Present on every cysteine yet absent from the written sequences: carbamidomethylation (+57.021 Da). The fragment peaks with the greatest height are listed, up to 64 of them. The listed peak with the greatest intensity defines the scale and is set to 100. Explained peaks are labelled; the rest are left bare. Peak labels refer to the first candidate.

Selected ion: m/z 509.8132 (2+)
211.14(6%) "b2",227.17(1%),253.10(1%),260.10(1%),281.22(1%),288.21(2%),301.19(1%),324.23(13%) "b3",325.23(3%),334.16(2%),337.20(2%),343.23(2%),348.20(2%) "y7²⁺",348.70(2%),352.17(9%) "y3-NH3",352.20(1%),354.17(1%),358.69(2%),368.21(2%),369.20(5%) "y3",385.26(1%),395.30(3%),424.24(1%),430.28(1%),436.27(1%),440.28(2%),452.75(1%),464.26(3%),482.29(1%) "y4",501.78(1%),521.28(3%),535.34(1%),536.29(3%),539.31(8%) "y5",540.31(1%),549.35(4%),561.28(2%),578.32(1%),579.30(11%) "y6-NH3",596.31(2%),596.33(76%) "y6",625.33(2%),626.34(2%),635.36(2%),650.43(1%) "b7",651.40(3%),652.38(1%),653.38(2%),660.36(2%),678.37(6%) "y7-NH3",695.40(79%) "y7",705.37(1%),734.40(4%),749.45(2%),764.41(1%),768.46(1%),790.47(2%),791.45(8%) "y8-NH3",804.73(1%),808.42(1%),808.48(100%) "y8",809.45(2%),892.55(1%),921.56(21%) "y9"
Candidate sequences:
#1 PILVGGIHGR [99%]
Modified residues: none | Chemical formula: C46H79N15O11 | Calculated mass: 1017.6083 Da | Share of listed intensity explained: 81% | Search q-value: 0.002 | Precursor neutral mass: 1017.612 Da

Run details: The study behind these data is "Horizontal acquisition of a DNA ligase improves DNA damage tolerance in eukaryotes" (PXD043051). Species sampled: Adineta vaga. Sample conditions: material: whole animal soluble protein extract. Protein digestion was performed with trypsin. Instrument: timsTOF Pro.